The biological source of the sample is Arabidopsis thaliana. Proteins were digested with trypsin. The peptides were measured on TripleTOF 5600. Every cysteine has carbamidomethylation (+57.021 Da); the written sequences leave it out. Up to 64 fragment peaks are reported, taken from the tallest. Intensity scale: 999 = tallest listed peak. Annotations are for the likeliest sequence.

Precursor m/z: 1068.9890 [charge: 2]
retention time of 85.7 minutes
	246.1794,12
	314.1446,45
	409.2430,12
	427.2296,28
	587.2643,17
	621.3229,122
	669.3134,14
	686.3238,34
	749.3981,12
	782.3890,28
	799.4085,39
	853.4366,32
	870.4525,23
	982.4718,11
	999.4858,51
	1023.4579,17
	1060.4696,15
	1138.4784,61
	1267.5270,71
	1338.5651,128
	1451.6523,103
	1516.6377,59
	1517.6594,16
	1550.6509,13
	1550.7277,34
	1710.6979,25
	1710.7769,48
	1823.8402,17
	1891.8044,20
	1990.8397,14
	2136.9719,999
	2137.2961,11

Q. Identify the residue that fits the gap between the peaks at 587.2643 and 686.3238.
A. They sit 99.0595 apart, and that matches valine (V) (residue mass 99.0684).

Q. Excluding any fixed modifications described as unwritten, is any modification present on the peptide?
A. No reportable modification.

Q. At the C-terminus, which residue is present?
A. K (lysine).

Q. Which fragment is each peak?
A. precursor 2136.9719; y11 1338.5651; y5 621.3229; y12 1451.6523; y10 1267.5270; y9 1138.4784; b13 1516.6377; b9 999.4858; y14 1710.7769; b3 314.1446; b7 799.4085; y13 1550.7277; b6 686.3238; b8-NH3 853.4366; b7-NH3 782.3890; b4 427.2296; b15-H2O 1710.6979; b8 870.4525; b16 1891.8044; y15 1823.8402; y8 1023.4579; b5 587.2643; precursor-NH3++ 1060.4696; b6-NH3 669.3134; b17 1990.8397; y2 246.1794; y3 409.2430; b9-NH3 982.4718

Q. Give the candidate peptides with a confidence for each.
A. NAQLCVLAEDCNQPDYVK
How sure: 0.99

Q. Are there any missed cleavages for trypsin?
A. There are none.

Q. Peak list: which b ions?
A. b3, b4, b5, b6, b7, b8, b9, b13, b16 and b17.